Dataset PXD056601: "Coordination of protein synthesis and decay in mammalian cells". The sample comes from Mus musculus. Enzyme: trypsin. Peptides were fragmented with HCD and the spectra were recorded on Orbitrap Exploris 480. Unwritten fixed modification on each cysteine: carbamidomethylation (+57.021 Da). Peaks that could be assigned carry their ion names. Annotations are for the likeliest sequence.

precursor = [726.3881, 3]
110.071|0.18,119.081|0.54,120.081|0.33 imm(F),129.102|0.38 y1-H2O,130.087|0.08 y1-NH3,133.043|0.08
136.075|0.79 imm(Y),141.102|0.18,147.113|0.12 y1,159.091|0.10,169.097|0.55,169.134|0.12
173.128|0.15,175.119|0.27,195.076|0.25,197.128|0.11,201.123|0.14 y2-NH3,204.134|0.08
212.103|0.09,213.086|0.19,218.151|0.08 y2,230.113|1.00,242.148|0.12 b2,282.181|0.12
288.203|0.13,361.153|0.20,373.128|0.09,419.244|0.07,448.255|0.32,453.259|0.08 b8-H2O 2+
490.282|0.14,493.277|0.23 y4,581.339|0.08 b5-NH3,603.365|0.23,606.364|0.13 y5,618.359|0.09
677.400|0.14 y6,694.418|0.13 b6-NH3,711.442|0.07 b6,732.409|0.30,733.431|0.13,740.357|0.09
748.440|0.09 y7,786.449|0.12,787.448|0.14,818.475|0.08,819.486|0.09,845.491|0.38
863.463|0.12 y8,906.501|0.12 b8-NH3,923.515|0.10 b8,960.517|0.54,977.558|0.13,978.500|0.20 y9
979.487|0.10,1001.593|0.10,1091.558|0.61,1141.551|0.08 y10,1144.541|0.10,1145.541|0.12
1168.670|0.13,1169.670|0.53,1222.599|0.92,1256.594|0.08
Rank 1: QLLKDIPDLYDDAAIFQAK
Match probability: 99%
Chemical formula: C100H157N23O31
Calculated monoisotopic mass: 2176.1416 Da
Mass error: +0.4 ppm
Intensity explained: 27%
Cleavages seen: 12 of 18
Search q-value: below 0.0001
Protein: Squalene monooxygenase (Sqle, P52019)
Position in protein: 431-449
Organism: Mus musculus
Order not fixed by the main ion series: Q1-L2, L3-I6, P7-D8, F16-Q17
Another precursor seems to contribute: TQMMDLELAMLR, charge 2, m/z 726.36; its peaks: 175.119: y1, 230.113: b2, 288.203: y2, 361.153: b3, 419.244: y3, 490.282: y4, 603.365: y5, 732.409: y6, 845.491: y7, 960.517: y8, 1091.558: y9, 1222.599: y10